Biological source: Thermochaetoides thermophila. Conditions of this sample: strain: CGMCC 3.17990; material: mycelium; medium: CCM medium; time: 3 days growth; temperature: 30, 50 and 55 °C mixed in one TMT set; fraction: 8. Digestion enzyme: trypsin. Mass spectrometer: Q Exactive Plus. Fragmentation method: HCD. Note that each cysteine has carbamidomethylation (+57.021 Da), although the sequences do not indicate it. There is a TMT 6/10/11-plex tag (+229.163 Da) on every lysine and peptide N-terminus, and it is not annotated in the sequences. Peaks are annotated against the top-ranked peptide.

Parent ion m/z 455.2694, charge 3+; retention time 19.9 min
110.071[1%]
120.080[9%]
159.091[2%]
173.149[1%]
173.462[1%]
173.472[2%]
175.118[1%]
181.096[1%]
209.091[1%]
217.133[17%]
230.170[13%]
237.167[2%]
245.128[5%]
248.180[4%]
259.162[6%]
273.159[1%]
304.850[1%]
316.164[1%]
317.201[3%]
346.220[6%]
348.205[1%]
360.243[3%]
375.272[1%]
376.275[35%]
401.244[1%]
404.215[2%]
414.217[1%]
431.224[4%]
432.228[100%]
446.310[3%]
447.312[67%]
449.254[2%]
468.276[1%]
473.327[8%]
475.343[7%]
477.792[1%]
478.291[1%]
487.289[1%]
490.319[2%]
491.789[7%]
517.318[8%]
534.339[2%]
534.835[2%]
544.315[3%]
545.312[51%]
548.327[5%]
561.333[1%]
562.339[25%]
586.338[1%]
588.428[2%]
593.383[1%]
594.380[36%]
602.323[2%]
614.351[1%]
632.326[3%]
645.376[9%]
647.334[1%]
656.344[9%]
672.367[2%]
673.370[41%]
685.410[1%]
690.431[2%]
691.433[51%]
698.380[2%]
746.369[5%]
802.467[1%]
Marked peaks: y(1) = 376.275, y(2) = 447.312, y(3) = 594.380, y(4) = 691.433, y(4) 2+ = 346.220, b(1) = 317.201, b(2) = 432.228, b(3) = 545.312, b(4) = 673.370, y(5)-NH3 = 802.467, b(2)-H2O = 414.217, b(4)-NH3 = 656.344, a(3) = 517.318, a(4) = 645.376, internal PF-CO = 217.133, internal PF = 245.128, internal PFA = 316.164, imm(F) = 120.080, cleaved tag = 230.170
Possible peptides:
1. SDIQPFAK	0.99
Chemical formula: C57[13C]8H104N12[15N]2O17
Precursor mass error: -3.6 ppm
Explained intensity: 78%
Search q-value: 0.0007
From protein: Importin N-terminal domain-containing protein (CTHT_0061850, G0SFF4)
Location: 535-542
Neutral mass: 1362.786 Da
Order not fixed by the main ion series: none